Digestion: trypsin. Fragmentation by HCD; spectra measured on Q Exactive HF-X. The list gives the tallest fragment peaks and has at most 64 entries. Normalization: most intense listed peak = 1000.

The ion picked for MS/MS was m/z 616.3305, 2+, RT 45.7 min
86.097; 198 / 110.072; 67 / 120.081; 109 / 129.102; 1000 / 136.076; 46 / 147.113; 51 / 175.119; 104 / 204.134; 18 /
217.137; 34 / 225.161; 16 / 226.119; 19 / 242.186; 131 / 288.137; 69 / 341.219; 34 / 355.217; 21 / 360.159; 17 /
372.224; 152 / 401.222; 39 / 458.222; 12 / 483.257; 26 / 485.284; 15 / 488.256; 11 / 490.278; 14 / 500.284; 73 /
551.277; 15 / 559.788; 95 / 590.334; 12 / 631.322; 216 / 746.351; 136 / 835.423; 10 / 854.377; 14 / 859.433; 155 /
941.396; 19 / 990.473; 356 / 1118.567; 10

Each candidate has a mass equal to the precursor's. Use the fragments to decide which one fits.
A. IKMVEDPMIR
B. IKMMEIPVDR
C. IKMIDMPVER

Option C. Matched fragment ions of the b and y series: 7 for A, 6 for B and 9 for C.

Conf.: very strong
Assignments:
990.473 y8+
631.322 y5+
86.097 Imm-L/I
859.433 y7+
746.351 y6+
242.186 b2+
175.119 y1+
559.788 y9++
500.284 y4+
483.257 y4-NH3+
355.217 b3-H2O+
360.159 internal-MID
225.161 b2-NH3+
551.277 y9-NH3++
488.256 internal-KMID
1118.567 y9+